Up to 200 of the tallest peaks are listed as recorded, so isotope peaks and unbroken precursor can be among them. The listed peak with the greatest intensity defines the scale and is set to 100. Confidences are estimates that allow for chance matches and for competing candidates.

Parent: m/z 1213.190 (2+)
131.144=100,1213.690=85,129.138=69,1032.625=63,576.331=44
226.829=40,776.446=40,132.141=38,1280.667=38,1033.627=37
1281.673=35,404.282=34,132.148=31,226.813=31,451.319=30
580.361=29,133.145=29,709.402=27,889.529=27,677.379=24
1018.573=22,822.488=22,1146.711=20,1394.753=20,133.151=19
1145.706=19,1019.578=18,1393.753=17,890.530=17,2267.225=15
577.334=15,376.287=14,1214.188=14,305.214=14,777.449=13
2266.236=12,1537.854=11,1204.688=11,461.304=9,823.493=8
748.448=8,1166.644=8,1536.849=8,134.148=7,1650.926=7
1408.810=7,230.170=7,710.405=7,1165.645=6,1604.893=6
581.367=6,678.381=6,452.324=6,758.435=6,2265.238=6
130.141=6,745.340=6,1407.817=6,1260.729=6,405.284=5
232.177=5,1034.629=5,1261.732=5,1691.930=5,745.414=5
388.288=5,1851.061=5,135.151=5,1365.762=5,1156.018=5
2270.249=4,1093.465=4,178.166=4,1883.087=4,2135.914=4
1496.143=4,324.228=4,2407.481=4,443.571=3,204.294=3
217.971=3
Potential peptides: {"(+304.21)-VGDTVIEFDLPLLEEK(+304.21)": "99%"}
Modifications: a TMTpro tag on the N-terminus and a TMTpro tag on K16; Calculated monoisotopic mass: 2424.3649 Da; Matched intensity: 77%; Cleavages seen: 14 of 15; Order taken from the database: P11-L12
Peaks accounted for:
- y1, 451.319
- y2, 580.361
- y3, 709.402
- y4, 822.488
- y6, 1032.625
- y7, 1145.706
- y8, 1260.729
- y10, 1536.849
- b1, 404.282
- b2, 461.304
- b3, 576.331
- b4, 677.379
- b5, 776.446
- b6, 889.529
- b7, 1018.573
- b8, 1165.645
- b9, 1280.667
- b10, 1393.753
- b5-H2O, 758.435
- a1, 376.287
- a5, 748.448
- a10, 1365.762
- internal-LPL, 324.228
- tag ion, 305.214
- reporter, 129.138
- reporter, 130.141
- reporter, 131.144
- reporter, 132.141
- reporter, 132.148
- reporter, 133.145
- reporter, 133.151
- reporter, 134.148
- reporter, 135.151
- b1 isotope, 405.284
- y1 isotope, 452.324
- b3 isotope, 577.334
- y2 isotope, 581.367
- b4 isotope, 678.381
- y3 isotope, 710.405
- b5 isotope, 777.449
- y4 isotope, 823.493
- b6 isotope, 890.530
- b7 isotope, 1019.578
- y6 isotope, 1033.627
- y6 2nd isotope, 1034.629
- y7 isotope, 1146.711
- b8 isotope, 1166.644
- y8 isotope, 1261.732
- b9 isotope, 1281.673
- b10 isotope, 1394.753
- y10 isotope, 1537.854

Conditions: Enzyme: trypsin. Data acquired on Orbitrap Fusion Lumos.